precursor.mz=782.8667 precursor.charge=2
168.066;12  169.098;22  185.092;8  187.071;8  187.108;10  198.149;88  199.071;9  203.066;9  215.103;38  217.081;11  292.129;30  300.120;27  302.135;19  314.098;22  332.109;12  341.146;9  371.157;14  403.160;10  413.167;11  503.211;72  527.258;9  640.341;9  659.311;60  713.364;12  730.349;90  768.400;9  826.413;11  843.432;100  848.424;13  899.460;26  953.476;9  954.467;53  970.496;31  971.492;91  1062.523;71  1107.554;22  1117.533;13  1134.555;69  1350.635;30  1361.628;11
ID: VDSEYQLARPSDAN
Chance of being right: 99%
Mods: none
Chemical formula: C65H101N19O26
Precursor error: +1.5 ppm
Cleavages seen: 9 of 13
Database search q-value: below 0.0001
Precursor neutral mass: 1563.719 Da
Peak identities:
  503.21 y5
  659.31 y6
  730.35 y7
  843.43 y8
  971.49 y9
  1134.56 y10
  1350.64 y12
  215.10 b2
  302.14 b3
  1062.52 b9
  1361.63 b12
  187.07 y2-NH3
  826.41 y8-NH3
  953.48 y9-H2O
  954.47 y9-NH3
  1117.53 y10-NH3
  413.17 b4-H2O
  187.11 a2
  185.09 internal-PS
  199.07 internal-SE-H2O
  203.07 internal-DS
  217.08 internal-SE
  292.13 internal-YQ
  300.12 internal-PSD
  314.10 internal-DSE-H2O
  332.11 internal-DSE
  371.16 internal-PSDA

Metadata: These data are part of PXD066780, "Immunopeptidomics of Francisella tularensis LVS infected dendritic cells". Digestion protocol: none (no protease). What were the spectra measured on? Q Exactive.